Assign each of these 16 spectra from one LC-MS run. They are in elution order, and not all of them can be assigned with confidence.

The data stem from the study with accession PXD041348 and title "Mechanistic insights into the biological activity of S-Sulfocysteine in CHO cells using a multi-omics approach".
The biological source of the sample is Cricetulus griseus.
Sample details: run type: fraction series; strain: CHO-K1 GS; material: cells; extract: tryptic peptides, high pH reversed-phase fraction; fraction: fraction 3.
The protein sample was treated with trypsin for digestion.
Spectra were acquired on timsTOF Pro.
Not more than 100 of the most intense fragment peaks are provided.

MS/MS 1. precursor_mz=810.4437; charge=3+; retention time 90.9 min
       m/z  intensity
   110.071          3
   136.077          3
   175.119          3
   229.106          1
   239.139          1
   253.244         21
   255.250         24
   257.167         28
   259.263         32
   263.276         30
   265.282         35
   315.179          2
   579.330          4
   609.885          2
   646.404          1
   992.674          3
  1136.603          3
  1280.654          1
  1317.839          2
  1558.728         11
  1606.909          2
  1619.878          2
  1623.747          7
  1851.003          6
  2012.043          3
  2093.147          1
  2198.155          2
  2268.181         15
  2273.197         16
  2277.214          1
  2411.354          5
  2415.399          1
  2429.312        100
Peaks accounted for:
175.119: y1 +R
579.330: y4 +IQY
2012.043: y15
992.674: b4
609.885: b6 2+ +PE
1317.839: b7 +V
1606.909: b10 +SSD
1851.003: b12 +ED
2429.312: prec
136.077: imm(Y)
ID: [TMTpro]-LAAK[TMTpro]PEVSSDEDIQYR
Probability correct: 90%
Not ruled out: -
Mass error: -0.1 ppm
Protein match: Trifunctional enzyme subunit alpha, mitochondrial (Hadha, G3GXQ3)

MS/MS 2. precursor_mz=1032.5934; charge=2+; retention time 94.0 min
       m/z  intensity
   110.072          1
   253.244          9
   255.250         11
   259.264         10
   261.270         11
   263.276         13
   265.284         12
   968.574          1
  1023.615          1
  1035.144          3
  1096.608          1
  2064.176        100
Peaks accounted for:
1096.608: y7
968.574: b6
2064.176: prec
110.072: imm(H)
ID: [TMTpro]-QIATLHAQVTDMK[TMTpro]
Probability correct: 60%
Not ruled out: -

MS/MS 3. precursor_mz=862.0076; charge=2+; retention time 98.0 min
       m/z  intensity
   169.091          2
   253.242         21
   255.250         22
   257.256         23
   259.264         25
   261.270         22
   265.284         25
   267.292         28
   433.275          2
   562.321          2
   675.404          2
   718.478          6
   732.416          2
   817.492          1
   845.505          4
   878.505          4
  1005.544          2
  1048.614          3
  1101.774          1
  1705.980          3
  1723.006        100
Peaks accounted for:
718.478: y4
878.505: y5 +C[Carbamidomethyl]
1048.614: y7 +GI
433.275: b1 +[TMTpro]-Q
562.321: b2 +E
675.404: b3 +L
732.416: b4 +G
845.505: b5 +I
1005.544: b6 +C[Carbamidomethyl]
1723.006: prec
ID: [TMTpro]-QELGIC[Carbamidomethyl]PAVK[TMTpro]
Probability correct: 90%
Not ruled out: -
Mass error: +0.7 ppm

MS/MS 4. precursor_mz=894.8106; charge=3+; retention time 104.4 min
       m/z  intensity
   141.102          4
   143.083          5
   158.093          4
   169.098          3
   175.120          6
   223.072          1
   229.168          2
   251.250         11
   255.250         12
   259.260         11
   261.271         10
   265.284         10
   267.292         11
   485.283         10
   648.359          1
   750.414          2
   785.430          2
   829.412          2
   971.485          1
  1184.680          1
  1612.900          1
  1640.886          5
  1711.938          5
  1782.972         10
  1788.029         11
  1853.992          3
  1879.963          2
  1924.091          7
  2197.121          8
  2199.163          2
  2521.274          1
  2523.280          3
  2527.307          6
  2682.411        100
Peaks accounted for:
175.120: y1 +R
485.283: y5
829.412: y9
971.485: y11 +AA
1184.680: b8
785.430: b13 2+
1640.886: b14 +A
1711.938: b15 +A
1782.972: b16 +A
1853.992: b17 +A
158.093: y1-NH3
1612.900: a14
2682.411: prec
ID: [TMTpro]-TALPDRPETAAAAAAAAAASDPAAAR
Probability correct: 90%
Not ruled out: -
Mass error: +1.6 ppm

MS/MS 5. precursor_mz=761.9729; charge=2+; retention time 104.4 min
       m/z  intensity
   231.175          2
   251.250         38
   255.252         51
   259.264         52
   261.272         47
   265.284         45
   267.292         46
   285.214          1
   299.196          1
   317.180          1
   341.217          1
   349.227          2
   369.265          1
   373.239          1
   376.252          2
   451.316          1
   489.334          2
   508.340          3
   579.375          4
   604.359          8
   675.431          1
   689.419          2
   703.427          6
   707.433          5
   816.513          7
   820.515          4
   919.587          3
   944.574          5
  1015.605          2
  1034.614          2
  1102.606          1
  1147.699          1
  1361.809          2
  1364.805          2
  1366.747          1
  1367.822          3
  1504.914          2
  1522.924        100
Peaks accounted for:
451.316: y1 +K[TMTpro]
508.340: y2 +G
579.375: y3 +A
707.433: y4 +Q
820.515: y5 +I
919.587: y6 +V
1034.614: y7 +D
1147.699: y8 +L
376.252: b1 +[TMTpro]-A
489.334: b2 +L
604.359: b3 +D
703.427: b4 +V
816.513: b5 +I
944.574: b6 +Q
1015.605: b7 +A
675.431: a4
ID: [TMTpro]-ALDVIQAGK[TMTpro]
Probability correct: 90%
Not ruled out: -
Mass error: -4.2 ppm
Protein match: DnaJ homolog subfamily C member 8 (Dnajc8, A0A9J7JFJ1)

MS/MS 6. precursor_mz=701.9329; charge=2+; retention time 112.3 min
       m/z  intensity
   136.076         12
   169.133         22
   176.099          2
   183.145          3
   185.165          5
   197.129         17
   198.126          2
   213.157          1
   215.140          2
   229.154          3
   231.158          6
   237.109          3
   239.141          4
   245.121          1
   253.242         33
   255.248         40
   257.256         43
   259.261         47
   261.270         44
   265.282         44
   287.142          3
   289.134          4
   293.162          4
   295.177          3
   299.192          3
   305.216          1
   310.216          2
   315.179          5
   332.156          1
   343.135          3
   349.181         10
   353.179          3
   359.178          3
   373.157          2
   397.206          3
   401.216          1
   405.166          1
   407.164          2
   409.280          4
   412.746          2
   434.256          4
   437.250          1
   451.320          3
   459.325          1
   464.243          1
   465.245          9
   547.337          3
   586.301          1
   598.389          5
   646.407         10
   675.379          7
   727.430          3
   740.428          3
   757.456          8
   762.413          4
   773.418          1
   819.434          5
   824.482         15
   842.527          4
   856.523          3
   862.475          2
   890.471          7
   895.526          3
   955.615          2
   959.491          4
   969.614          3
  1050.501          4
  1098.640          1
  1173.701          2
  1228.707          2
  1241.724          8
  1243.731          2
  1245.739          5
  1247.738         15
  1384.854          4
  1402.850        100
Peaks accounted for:
349.181: y3 +SSR
757.456: y7
856.523: y8 +V
969.614: y9 +I
434.256: b1 +[TMTpro]-E
547.337: b2 +I
646.407: b3 +V
842.527: b5 +PV
955.615: b6 +L
245.121: y2-NH3
332.156: y3-NH3
740.428: y7-NH3
1402.850: prec
305.216: intact tag
ID: [TMTpro]-EIVPVLVSSR
Probability correct: 90%
Not ruled out: -
Mass error: -0.3 ppm

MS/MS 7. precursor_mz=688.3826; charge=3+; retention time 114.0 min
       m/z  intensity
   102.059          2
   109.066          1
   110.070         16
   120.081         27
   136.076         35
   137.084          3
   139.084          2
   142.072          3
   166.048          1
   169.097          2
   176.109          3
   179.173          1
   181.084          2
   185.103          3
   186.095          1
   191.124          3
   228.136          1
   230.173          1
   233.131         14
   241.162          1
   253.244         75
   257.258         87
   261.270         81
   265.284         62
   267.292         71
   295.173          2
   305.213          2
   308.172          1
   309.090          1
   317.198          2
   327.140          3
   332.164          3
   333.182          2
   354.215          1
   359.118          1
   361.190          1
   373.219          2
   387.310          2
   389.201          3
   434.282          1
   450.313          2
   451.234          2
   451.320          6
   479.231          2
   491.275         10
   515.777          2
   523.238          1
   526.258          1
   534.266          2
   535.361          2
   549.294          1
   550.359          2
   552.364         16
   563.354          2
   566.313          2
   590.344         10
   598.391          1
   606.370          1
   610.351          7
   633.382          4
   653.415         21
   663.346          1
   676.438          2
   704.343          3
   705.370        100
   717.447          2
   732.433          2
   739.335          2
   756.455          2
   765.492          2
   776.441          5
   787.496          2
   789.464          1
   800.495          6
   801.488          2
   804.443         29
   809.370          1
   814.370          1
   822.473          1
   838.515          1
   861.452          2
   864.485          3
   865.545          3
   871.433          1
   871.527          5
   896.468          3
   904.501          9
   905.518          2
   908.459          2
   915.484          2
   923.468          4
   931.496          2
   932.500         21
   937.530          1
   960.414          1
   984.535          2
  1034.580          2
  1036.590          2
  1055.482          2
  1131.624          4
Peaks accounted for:
451.320: y1 +K[TMTpro]
552.364: y2 +T
653.415: y3 +T
800.495: y4 +F
871.527: y5 +A
1034.580: y6 +Y
1131.624: y7 +P
566.313: y7 2+
491.275: b2 +[TMTpro]-AD
590.344: b3 +V
705.370: b4 +D
804.443: b5 +V
932.500: b6 +Q
915.484: b6-NH3
776.441: a5
904.501: a6
120.081: imm(F)
136.076: imm(Y)
305.213: intact tag
ID: [TMTpro]-ADVDVQPYAFTTK[TMTpro]
Probability correct: 99%
Not ruled out: -
Mass error: +1.3 ppm
Protein match: Nucleolar GTP-binding protein 1 (Gtpbp4, G3GR93)

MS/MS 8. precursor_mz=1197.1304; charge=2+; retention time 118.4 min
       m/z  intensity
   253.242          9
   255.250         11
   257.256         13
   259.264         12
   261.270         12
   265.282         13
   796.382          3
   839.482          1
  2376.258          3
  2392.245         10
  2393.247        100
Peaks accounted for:
839.482: y5
796.382: b5
2393.247: prec
ID: [TMTpro]-MSASDPNSSIFLTDTAK[TMTpro]
Probability correct: 60%
Not ruled out: -

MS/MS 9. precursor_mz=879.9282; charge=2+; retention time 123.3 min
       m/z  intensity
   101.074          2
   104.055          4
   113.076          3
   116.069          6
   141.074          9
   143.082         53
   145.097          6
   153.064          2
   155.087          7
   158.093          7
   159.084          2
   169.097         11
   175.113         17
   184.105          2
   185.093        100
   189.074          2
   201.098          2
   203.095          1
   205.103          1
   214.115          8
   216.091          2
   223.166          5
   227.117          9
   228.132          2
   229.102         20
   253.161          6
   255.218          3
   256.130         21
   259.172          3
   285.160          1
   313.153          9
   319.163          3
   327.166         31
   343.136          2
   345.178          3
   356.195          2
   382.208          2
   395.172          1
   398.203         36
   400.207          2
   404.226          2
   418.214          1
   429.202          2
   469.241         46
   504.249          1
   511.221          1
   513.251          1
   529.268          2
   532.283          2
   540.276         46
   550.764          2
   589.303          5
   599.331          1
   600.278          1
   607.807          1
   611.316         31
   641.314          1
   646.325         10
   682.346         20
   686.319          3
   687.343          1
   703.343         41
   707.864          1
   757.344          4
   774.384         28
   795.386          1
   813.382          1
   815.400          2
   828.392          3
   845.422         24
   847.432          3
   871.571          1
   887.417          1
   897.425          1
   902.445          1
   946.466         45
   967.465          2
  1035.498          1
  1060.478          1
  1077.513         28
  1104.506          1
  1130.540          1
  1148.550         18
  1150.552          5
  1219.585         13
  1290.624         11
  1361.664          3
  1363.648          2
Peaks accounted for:
404.226: y4
532.283: y6 +GA
589.303: y7 +G
646.325: y8 +G
703.343: y9 +G
774.384: y10 +A
845.422: y11 +A
946.466: y12 +T
1077.513: y13 +M
1148.550: y14 +A
1219.585: y15 +A
1290.624: y16 +A
1361.664: y17 +A
185.093: b2 +[Acetyl]-AA
256.130: b3 +A
327.166: b4 +A
398.203: b5 +A
469.241: b6 +A
540.276: b7 +A
611.316: b8 +A
682.346: b9 +A
813.382: b10 +M
158.093: y1-NH3
686.319: y9-NH3
828.392: y11-NH3
1060.478: y13-NH3
1130.540: y14-H2O
795.386: b10-H2O
967.465: b12-H2O
228.132: a3
143.082: internal AA
104.055: imm(M)
ID: [Acetyl]-AAAAAAAAAMTAAGGGGAGTAR
Probability correct: 99%
Not ruled out: -
Mass error: -3.4 ppm
Protein match: ADP-ribosylhydrolase ARH3 (Adprs, A0A8C2N2N6)

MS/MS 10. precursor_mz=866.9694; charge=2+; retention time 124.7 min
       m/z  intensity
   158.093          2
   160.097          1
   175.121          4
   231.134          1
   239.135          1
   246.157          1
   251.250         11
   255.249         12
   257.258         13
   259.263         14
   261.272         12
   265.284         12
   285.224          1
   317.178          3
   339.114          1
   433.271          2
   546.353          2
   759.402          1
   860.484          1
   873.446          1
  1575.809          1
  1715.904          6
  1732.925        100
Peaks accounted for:
175.121: y1 +R
246.157: y2 +A
759.402: y7
873.446: y8 +N
433.271: b1 +[TMTpro]-Q
546.353: b2 +I
860.484: b4 +WQ
158.093: y1-NH3
1732.925: prec
ID: [TMTpro]-QIWQNLGLDDAR
Probability correct: 90%
Not ruled out: -
Mass error: +0.8 ppm
Protein match: Alanine--tRNA ligase (Aars1, G3IG23)

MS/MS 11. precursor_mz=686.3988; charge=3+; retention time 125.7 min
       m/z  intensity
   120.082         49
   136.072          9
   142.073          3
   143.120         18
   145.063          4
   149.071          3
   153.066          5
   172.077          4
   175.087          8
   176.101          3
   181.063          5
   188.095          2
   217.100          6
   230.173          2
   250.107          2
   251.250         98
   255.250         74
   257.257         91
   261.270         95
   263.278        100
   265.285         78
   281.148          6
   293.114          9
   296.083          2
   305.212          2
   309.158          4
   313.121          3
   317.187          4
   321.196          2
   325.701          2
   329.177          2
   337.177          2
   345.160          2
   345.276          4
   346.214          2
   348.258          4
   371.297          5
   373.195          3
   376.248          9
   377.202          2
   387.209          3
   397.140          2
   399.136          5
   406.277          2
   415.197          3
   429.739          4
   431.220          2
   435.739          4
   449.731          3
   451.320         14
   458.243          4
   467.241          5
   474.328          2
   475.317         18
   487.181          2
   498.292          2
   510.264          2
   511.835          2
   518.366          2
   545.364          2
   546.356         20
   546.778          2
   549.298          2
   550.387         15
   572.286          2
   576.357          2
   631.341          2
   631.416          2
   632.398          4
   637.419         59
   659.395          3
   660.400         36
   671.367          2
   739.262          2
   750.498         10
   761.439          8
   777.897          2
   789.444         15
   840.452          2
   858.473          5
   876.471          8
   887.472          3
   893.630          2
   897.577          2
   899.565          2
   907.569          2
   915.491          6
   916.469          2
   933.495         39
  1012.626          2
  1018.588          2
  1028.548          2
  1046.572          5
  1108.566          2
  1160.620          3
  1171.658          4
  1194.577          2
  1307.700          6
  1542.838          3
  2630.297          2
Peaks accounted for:
451.320: y1 +K[TMTpro]
550.387: y2 +V
637.419: y3 +S
750.498: y4 +I
897.577: y5 +F
376.248: b1 +[TMTpro]-A
475.317: b2 +V
546.356: b3 +A
660.400: b4 +N
789.444: b5 +E
876.471: b6 +S
933.495: b7 +G
1046.572: b8 +L
1160.620: b9 +N
1307.700: b10 +F
858.473: b6-H2O
915.491: b7-H2O
916.469: b7-NH3
348.258: a1
518.366: a3
1018.588: a8
120.082: imm(F)
305.212: intact tag
ID: [TMTpro]-AVANESGLNFISVK[TMTpro]
Probability correct: 99%
Not ruled out: -
Mass error: -3.3 ppm

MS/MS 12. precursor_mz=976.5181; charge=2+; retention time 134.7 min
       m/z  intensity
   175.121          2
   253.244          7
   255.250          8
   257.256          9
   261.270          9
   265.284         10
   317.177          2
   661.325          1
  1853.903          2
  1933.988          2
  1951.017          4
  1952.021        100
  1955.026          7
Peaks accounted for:
175.121: y1 +R
661.325: y6
1952.021: prec
ID: [TMTpro]-LVTMQIWDTAGQER
Probability correct: 60%
Not ruled out: -

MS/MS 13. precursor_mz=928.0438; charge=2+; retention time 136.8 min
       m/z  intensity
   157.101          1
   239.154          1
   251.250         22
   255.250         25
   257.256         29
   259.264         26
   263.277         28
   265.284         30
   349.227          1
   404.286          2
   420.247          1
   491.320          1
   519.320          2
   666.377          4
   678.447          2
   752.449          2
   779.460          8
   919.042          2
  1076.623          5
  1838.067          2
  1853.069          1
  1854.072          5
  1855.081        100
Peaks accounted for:
678.447: y3 +NLK[TMTpro]
1076.623: y7
420.247: b1 +[TMTpro]-D
666.377: b3 +VF
779.460: b4 +L
491.320: a2
919.042: prec-H2O 2+
1855.081: prec
ID: [TMTpro]-DVFLPSVDNLK[TMTpro]
Probability correct: 90%
Not ruled out: -
Mass error: -0.9 ppm

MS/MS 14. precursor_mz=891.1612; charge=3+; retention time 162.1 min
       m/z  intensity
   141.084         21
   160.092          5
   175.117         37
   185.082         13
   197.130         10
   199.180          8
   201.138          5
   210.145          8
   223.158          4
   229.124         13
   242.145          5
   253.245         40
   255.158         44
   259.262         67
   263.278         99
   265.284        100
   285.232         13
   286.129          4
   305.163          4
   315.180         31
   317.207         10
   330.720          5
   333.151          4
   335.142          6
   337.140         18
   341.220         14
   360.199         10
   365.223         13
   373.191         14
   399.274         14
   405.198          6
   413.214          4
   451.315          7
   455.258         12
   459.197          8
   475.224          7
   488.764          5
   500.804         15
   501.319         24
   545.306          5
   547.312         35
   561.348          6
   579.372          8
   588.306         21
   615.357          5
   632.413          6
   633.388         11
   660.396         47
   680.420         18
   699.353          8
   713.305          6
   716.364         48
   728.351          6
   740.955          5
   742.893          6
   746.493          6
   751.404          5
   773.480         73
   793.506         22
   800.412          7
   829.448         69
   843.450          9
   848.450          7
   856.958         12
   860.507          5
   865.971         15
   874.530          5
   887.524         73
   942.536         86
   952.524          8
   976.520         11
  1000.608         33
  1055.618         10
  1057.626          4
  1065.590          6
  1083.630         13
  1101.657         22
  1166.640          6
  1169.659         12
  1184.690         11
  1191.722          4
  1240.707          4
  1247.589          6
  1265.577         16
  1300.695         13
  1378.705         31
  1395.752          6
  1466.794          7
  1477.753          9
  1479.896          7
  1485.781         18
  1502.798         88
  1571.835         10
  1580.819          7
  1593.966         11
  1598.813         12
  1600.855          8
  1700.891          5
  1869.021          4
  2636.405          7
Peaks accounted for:
175.117: y1 +R
360.199: y3 +NA
475.224: y4 +D
588.306: y5 +I
716.364: y6 +Q
829.448: y7 +L
942.536: y8 +L
1055.618: y9 +I
1169.659: y10 +N
1240.707: y11 +A
547.312: b2 +[TMTpro]-NQ
660.396: b3 +I
773.480: b4 +L
887.524: b5 +N
1000.608: b6 +L
1101.657: b7 +T
1502.798: b11
1083.630: b7-H2O
1184.690: b8-H2O
1300.695: b9-NH3
1485.781: b11-NH3
413.214: internal NANI
ID: [TMTpro]-NQILNLTTDNANILLQIDNAR
Probability correct: 99%
Not ruled out: -
Mass error: -0.3 ppm
Protein match: Keratin, type I cytoskeletal 10 (KRT10, P13645)
Another precursor seems to contribute: [TMTpro]-LGGTIDDC[Carbamidomethyl]ELVEGLVLTQK[TMTpro]/3 at m/z 890.16, with y1 451.315, y2 579.372, b4 633.388, y3 680.420, y4 793.506, b7 976.520, y8 1191.722, b11 1477.753

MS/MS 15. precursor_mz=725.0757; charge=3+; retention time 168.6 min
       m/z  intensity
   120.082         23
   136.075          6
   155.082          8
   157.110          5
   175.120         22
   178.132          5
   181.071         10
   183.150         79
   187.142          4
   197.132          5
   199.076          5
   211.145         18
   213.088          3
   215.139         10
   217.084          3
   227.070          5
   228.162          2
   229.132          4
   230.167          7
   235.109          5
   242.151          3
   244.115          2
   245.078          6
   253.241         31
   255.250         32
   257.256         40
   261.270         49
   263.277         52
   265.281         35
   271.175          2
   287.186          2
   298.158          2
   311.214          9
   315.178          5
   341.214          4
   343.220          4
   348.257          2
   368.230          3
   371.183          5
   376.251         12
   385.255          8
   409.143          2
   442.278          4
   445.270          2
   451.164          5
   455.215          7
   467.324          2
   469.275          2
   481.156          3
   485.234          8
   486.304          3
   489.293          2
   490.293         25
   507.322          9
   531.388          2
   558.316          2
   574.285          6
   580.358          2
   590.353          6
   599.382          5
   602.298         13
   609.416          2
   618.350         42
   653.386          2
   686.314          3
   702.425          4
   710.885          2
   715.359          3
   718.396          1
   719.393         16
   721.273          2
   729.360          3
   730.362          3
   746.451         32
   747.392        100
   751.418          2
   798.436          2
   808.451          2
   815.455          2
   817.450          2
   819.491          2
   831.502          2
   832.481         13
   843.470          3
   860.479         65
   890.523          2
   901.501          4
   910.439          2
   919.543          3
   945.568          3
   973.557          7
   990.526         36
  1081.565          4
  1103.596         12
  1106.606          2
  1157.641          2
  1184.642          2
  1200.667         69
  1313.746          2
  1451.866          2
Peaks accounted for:
175.120: y1 +R
385.255: y3 +PL
486.304: y4 +T
599.382: y5 +I
746.451: y6 +F
990.526: y8 +ED
1103.596: y9 +I
1200.667: y10 +P
1313.746: y11 +I
376.251: b1 +[TMTpro]-A
490.293: b2 +N
618.350: b3 +Q
747.392: b4 +E
860.479: b5 +L
973.557: b6 +I
157.110: y1-H2O
271.175: y2-NH3
368.230: y3-NH3
469.275: y4-NH3
730.362: b4-NH3
348.257: a1
590.353: a3
832.481: a5
945.568: a6
719.393: prec-NH3 3+
183.150: internal IP-CO
187.142: internal IT-CO
211.145: internal IP
215.139: internal IT
245.078: internal ED
455.215: internal PIED
485.234: internal NQEL
120.082: imm(F)
ID: [TMTpro]-ANQELIPIEDFITPLR
Probability correct: 99%
Not ruled out: -
Mass error: -2.9 ppm
Protein match: Large ribosomal subunit protein mL40 (Mrpl40, G3HEN4)

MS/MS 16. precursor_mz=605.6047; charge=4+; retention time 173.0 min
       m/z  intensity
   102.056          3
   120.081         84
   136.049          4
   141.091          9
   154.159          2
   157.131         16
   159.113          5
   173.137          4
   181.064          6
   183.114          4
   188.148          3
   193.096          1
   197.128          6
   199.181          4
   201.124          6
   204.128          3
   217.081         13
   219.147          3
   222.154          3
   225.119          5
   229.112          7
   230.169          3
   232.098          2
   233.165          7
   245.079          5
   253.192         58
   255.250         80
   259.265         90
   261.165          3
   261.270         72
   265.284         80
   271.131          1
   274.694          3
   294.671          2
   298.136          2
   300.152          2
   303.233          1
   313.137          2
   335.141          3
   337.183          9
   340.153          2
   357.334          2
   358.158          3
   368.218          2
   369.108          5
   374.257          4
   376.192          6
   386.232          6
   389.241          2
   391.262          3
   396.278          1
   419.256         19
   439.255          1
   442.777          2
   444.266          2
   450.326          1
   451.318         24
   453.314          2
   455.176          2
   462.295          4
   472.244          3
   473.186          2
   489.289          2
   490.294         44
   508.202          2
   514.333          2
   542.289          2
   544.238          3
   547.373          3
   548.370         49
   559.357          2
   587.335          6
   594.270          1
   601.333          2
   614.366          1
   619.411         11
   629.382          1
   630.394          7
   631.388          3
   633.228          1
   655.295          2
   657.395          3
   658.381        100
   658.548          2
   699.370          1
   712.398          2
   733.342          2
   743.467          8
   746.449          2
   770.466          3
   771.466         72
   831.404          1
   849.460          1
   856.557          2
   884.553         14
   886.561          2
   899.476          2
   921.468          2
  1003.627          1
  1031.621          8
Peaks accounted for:
451.318: y1 +K[TMTpro]
548.370: y2 +P
274.694: y2 2+
619.411: y3 +A
419.256: b1 +[TMTpro]-N
490.294: b2 +A
658.381: b4 +PA
771.466: b5 +I
884.553: b6 +I
1031.621: b7 +F
391.262: a1
462.295: a2
559.357: a3
743.467: a5
856.557: a6
1003.627: a7
300.152: internal LDA
358.158: internal IDE
473.186: internal DELD
102.056: imm(E)
120.081: imm(F)
ID: [TMTpro]-NAPAIIFIDELDAIAPK[TMTpro]
Probability correct: 99%
Not ruled out: -
Mass error: -5.1 ppm